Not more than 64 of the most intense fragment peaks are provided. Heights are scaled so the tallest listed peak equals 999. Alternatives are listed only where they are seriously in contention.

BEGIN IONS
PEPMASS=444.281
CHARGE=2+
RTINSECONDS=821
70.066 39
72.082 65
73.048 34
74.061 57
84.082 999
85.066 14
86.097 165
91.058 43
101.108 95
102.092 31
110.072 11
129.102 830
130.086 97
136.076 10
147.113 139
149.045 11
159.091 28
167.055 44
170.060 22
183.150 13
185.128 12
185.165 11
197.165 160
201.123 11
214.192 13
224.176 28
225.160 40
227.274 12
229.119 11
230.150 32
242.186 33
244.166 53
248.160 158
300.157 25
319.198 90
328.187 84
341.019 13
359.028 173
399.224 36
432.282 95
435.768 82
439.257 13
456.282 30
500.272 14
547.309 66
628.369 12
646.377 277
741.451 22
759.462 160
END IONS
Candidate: KIVDIATK
Chance of being right: 99%
Monoisotopic mass: 886.5488 Da
Cleavages seen: 7 of 7
Organism: Myxococcus xanthus
Residues the ladder does not order: none
Annotated peaks:
84.082: imm K-NH3
129.102: y(1)-H2O
646.377: y(6)
86.097: imm L/I
759.462: y(7)
248.160: y(2)
147.113: y(1)
130.086: y(1)-NH3
101.108: a(1)
432.282: y(4)
319.198: y(3)
328.187: int(IVD)
435.768: p-NH3++
547.309: y(5)
72.082: imm V
74.061: imm T
225.160: b(2)-NH3
399.224: int(VDIA)
242.186: b(2)
230.150: y(2)-H2O
456.282: b(4)
224.176: b(2)-H2O
300.157: int(DIA)
741.451: b(7)
214.192: a(2)
439.257: b(4)-NH3
628.369: y(6)-H2O

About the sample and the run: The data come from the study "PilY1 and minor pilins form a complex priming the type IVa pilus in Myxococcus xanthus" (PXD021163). Source organism: Myxococcus xanthus DK 1622. The digestion used trypsin. Acquisition instrument: Q Exactive.